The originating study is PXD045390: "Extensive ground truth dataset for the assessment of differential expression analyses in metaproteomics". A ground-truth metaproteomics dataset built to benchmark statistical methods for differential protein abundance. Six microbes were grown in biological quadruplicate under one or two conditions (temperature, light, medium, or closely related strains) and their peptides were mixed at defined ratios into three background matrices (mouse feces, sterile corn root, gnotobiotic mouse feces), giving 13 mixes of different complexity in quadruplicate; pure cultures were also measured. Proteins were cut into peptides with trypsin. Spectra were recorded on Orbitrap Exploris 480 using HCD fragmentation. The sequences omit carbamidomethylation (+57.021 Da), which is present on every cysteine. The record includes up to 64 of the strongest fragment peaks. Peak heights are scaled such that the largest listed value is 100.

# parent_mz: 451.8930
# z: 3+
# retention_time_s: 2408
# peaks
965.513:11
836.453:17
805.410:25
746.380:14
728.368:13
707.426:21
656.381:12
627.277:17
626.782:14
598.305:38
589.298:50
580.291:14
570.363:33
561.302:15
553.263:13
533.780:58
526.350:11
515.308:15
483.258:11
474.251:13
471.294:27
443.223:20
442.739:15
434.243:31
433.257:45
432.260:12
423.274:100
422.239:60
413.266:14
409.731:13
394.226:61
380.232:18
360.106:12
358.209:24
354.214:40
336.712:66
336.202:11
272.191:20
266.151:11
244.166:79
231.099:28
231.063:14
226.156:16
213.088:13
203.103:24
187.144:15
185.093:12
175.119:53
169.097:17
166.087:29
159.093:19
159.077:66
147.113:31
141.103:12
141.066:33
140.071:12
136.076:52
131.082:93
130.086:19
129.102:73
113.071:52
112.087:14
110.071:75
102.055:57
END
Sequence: GTETEEHVLNPK
Reliability: firm, 99%
Precursor error: -0.0 ppm
Neutral mass: 1352.657 Da
Interpreted peaks:
mz,ion
102.055,immonium E
110.071,immonium H
129.102,y1-H2O
130.086,y1-NH3
131.082,a2
141.066,b2-H2O
147.113,y1
159.077,b2
226.156,y2-H2O
244.166,y2
354.214,y6++
358.209,y3
409.731,y7-H2O++
471.294,y4
474.251,y8-H2O++
483.258,y8++
533.780,y9++
570.363,y5
589.298,y10-H2O++
598.305,y10++
707.426,y6
965.513,y8